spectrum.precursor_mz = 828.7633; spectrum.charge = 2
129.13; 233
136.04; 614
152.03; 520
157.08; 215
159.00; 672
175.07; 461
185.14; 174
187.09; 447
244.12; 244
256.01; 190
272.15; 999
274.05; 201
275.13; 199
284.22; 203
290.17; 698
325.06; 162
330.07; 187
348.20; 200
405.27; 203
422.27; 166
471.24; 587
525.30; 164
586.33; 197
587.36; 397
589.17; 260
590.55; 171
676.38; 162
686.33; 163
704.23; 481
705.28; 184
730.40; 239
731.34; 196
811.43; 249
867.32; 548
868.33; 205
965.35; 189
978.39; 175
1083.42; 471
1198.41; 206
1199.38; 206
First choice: DASSDSEYDS[Phospho]DDDR
Match probability: 0.99
Next best: n/a
Modified residues: phosphorylation on S10
Elemental formula: C59H86N17O37P
Explained intensity: 58%
Bonds covered: 6 of 13
From protein: Eukaryotic translation initiation factor 5B (Eif5b, Q05D44)
Location: 582-595
Organism: Mus musculus
Precursor neutral mass: 1655.512 Da
Residues whose order the peaks leave open: D1-A2, S4-E7, Y8-D11
Ion assignments: [(175.07, "y1"), (290.17, "y2"), (405.27, "y3"), (965.35, "y7"), (187.09, "b2"), (274.05, "b3"), (157.08, "y1-H2O"), (272.15, "y2-H2O"), (589.17, "y5-H3PO4"), (704.23, "y6-H3PO4"), (867.32, "y7-H3PO4"), (1083.42, "y9-H3PO4"), (1198.41, "y10-H3PO4"), (256.01, "b3-H2O"), (159.00, "a2"), (136.04, "immonium Y"), (705.28, "y6-H3PO4 isotope"), (868.33, "y7-H3PO4 isotope")]

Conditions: Derived from Mus musculus. Spectra from Orbitrap Fusion Lumos. Fragment masses are of low resolution, good to about 0.5 m/z.